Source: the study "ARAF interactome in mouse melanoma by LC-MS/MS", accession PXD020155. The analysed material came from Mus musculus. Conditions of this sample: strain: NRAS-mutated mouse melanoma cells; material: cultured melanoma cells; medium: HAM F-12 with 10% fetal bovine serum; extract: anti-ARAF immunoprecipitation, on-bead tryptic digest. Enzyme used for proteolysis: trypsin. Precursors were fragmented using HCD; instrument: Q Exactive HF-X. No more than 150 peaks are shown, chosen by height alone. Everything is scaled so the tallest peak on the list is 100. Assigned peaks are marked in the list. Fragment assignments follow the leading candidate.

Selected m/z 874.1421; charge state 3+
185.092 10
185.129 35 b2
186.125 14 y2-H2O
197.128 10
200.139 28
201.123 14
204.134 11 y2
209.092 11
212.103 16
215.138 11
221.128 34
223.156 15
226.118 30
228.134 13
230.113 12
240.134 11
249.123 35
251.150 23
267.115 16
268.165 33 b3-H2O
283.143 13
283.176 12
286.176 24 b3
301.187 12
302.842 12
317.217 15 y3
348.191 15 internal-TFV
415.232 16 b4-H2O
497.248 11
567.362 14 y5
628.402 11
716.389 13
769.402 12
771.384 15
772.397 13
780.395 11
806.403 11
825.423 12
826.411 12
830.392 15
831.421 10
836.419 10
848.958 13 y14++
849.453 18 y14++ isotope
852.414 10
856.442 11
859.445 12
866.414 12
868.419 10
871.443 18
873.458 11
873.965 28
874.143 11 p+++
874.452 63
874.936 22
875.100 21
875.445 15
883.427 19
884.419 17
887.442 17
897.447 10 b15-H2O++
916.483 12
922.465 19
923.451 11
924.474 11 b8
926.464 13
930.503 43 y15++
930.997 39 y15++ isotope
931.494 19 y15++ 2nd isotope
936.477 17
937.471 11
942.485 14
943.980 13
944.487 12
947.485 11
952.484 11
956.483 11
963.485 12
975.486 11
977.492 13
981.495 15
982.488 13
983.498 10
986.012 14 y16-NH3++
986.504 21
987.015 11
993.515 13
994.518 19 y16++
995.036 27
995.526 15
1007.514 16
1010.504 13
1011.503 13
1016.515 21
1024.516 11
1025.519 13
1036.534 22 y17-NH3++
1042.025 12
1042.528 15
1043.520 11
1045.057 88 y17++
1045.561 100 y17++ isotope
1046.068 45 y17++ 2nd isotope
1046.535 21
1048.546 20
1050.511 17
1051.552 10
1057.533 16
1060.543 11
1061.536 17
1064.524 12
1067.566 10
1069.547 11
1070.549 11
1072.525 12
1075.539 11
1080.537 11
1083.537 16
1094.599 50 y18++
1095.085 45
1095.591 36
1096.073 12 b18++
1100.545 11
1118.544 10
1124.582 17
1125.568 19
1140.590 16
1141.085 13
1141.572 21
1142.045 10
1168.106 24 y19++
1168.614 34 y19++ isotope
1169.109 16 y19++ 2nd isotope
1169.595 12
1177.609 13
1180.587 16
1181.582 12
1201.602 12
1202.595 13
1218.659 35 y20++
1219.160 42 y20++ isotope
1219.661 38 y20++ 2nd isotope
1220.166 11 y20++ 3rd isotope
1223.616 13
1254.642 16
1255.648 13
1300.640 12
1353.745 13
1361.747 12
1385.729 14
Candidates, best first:
1. AITFVTQYDVELFQRIEHLIGK (confidence 90%)
Mods: none
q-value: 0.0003
Source protein: Probable ATP-dependent RNA helicase DDX47 (Ddx47, Q9CWX9)
Taxon: Mus musculus
Neutral mass: 2619.404 Da